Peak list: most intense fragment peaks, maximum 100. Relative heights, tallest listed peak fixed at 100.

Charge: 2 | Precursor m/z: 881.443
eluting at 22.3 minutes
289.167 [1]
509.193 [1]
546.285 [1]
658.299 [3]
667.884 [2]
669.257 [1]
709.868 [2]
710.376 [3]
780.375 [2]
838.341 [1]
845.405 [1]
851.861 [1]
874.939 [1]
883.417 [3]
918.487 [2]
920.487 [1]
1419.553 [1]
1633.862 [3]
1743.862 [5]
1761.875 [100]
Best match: EDVKDASVTATVVENGK (85%)
Modifications: none; Chemical formula: C73H124N20O30; Calculated monoisotopic mass: 1760.8792 Da; Bonds covered: 4 of 16; Observed mass: 1760.871 Da; Residues whose order the peaks leave open: E1-V3, K4-A6, S7-V8, T9-V12, V13-K17
Peak labels: 546.285 (y5); 658.299 (b6); 709.868 (y14(2+)); 918.487 (y9)

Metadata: Proteolytic enzyme: trypsin.